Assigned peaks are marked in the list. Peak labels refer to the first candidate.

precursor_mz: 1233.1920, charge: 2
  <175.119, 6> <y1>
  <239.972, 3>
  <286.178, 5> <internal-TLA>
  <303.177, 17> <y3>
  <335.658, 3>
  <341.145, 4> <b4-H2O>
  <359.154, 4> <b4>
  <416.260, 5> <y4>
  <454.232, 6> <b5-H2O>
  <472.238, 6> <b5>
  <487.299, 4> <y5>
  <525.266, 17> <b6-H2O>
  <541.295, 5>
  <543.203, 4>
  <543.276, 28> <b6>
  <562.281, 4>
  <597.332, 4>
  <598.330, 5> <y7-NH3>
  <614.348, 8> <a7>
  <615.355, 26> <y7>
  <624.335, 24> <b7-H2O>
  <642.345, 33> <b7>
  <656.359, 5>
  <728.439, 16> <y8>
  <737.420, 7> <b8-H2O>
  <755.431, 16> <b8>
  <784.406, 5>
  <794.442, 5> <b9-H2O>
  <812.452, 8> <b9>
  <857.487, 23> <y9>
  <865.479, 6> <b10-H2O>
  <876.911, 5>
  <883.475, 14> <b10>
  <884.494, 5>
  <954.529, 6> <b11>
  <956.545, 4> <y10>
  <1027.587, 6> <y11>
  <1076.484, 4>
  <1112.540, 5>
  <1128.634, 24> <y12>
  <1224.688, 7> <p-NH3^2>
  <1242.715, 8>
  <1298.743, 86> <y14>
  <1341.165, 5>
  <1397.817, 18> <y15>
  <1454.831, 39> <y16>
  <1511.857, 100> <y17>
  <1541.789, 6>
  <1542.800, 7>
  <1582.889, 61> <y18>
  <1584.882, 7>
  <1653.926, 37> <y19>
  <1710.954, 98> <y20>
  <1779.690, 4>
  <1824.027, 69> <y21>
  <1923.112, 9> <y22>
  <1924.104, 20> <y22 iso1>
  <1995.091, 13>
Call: AGETLAVLGAAGGVGLTAVEIGAALGAR
Probability: 0.99
Mods: none; Mass error: +1.8 ppm; Explained intensity: 89%; Bond coverage: 21 of 27; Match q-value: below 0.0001; From protein: Alcohol dehydrogenase, zinc-binding domain protein (Pden_1389, A1B1U6); Position in protein: 139-166; Protein's organism: Paracoccus denitrificans; Order not fixed by the main ion series: A1-T4, G15-L16, G22-A23, G26-A27

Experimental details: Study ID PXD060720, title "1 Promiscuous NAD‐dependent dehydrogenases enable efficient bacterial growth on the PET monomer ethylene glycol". Biological source: Paracoccus denitrificans SD1. Sample conditions: material: cells. Cleaved with trypsin. Mass spectrometer Orbitrap Exploris 480, fragmentation HCD.